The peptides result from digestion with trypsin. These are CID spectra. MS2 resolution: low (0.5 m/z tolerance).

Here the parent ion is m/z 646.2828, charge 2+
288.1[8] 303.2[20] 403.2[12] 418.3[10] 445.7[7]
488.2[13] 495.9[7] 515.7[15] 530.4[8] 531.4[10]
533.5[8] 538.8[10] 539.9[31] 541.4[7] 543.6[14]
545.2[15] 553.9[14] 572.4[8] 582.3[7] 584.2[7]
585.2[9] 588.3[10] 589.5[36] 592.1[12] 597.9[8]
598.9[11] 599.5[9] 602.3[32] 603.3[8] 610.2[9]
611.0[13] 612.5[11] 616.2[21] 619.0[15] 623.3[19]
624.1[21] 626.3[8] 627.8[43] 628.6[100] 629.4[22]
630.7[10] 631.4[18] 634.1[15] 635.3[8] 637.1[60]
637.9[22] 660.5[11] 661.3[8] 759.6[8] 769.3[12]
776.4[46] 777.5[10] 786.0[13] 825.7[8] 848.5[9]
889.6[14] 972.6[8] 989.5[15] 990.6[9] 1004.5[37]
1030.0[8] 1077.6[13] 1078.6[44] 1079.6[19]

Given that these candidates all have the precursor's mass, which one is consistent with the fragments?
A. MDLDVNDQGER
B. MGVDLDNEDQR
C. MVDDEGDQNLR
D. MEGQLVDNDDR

Choice B (MGVDLDNEDQR). Number of matched b and y ions: 0 for A, 11 for B, 4 for C and 2 for D.

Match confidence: 99%
Fragment matches:
303.2,y2
418.3,y3
776.4,y6
889.6,y7
1004.5,y8
288.1,b3
403.2,b4
631.4,b6
989.5,b9
637.1,prec-H2O++
777.5,y6 isotope
990.6,b9 isotope